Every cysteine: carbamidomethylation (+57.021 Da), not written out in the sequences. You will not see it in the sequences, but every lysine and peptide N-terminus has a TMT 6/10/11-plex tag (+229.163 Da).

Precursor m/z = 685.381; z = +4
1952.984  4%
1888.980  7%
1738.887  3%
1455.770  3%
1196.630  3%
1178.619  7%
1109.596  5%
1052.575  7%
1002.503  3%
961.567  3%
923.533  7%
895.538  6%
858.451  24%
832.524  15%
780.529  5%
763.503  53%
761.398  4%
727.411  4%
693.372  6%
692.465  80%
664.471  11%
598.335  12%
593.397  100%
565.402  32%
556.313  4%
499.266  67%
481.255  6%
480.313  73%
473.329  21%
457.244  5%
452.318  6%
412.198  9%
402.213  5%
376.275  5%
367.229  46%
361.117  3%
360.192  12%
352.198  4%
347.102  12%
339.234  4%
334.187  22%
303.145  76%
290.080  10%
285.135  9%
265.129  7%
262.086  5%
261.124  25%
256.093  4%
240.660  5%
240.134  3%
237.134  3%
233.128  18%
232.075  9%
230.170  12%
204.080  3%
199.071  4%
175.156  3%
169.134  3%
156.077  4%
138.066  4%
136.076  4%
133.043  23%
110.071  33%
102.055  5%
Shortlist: {"FSM(ox)PGFKGEGPEVDVTLPK": "90%"}
Mods: oxidation on M3
Explained intensity: 6%
Order taken from the database: F1-E9, G10-E12, V13-D14, V15-L17
Peaks accounted for:
imm. E	102.055
tag ion	230.170
y1	376.275
y2	473.329
b9	1455.770
b12	1738.887
b14-CH4SO	1888.980
b14	1952.984

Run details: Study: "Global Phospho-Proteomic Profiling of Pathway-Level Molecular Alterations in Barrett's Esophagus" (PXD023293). Sample species: Homo sapiens. Sample conditions: material: esophageal biopsy; multiplexed: Barrett's esophagus, paired adjacent normal and non-Barrett's control biopsies. The protease used was trypsin. The experiment used Q Exactive HF-X as its mass spectrometer. The software merged each recognised isotope cluster into one peak at charge 1.